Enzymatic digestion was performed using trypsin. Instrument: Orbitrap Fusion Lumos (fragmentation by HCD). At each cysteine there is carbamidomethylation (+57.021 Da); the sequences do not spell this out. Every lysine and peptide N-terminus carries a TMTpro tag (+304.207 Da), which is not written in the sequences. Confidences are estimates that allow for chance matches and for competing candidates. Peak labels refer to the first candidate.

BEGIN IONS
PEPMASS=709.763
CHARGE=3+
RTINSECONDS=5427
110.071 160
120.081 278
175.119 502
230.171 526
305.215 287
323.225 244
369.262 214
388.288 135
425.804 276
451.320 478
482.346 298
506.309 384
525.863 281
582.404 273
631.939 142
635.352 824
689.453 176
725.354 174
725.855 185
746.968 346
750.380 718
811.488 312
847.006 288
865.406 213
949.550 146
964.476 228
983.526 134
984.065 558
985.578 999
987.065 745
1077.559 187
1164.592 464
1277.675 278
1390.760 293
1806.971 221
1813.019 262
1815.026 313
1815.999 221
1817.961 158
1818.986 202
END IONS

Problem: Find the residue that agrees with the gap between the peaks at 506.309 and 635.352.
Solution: The spacing comes out at 129.043. That corresponds to glutamate (E), residue mass 129.043.

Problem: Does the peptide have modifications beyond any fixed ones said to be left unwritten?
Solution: No modification to report.

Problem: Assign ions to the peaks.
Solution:
| m/z | ion |
|---|---|
| 175.119 | y1 |
| 506.309 | y4 |
| 635.352 | y5 |
| 750.380 | y6 |
| 865.406 | y7 |
| 964.476 | y8 |
| 1077.559 | y9 |
| 1164.592 | y10 |
| 1277.675 | y11 |
| 1390.760 | y12 |
| 369.262 | b1(2+) |
| 425.804 | b2(2+) |
| 482.346 | b3(2+) |
| 525.863 | b4(2+) |
| 582.404 | b5(2+) |
| 631.939 | b6(2+) |
| 689.453 | b7(2+) |
| 746.968 | b8(2+) |
| 811.488 | b9(2+) |
| 847.006 | b10(2+) |
| 120.081 | imm(F) |
| 305.215 | tag ion |

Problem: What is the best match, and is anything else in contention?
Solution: KLLSLVDDEAFIR
Match confidence: 99%